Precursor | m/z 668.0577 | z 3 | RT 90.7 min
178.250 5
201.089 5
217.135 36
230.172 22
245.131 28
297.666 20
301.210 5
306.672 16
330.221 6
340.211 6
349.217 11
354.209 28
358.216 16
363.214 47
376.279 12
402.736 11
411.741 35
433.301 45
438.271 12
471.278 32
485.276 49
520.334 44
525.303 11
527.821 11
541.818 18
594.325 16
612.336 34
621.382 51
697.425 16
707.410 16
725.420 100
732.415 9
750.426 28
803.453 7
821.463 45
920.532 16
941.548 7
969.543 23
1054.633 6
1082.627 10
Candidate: [TMT6plex]-AHSSLPFLVAETSGK[TMT6plex]
Estimated confidence: 99%
PTMs: a TMT 6/10/11-plex tag on the N-terminus and a TMT 6/10/11-plex tag on K15
Calculated monoisotopic mass: 2001.1301 Da
Intensity explained: 92%
Bonds covered: 14 of 14
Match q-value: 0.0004
Measured neutral mass: 2001.151 Da
Stretches of unproven order: none
Peak identities: y1 376.279, y2 433.301, y3 520.334, y4 621.382, y5 750.426, y6 821.463, y7 920.532, b1 301.210, b2 438.271, b3 525.303, b4 612.336, b4²⁺ 306.672, b5 725.420, b5²⁺ 363.214, b6²⁺ 411.741, b7 969.543, b7²⁺ 485.276, b8 1082.627, b8²⁺ 541.818, y5-H2O 732.415, y6-H2O 803.453, b4-H2O 594.325, b4-H2O²⁺ 297.666, b5-H2O 707.410, b5-H2O²⁺ 354.209, b6-H2O²⁺ 402.736, a5 697.425, a7 941.548, a8 1054.633, internal AE 201.089, internal PF-CO 217.135, internal PF 245.131, internal LPF 358.216, tag ion 230.172

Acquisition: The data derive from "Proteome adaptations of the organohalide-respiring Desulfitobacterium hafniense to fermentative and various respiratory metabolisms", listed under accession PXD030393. The specimen is from Desulfitobacterium hafniense DCB-2. Sample conditions: strain: DCB-2; material: cells; extract: OFF-Gel peptide fraction; fraction: 09. The protease used was trypsin. MS instrument: Orbitrap Fusion Lumos | fragmentation: HCD.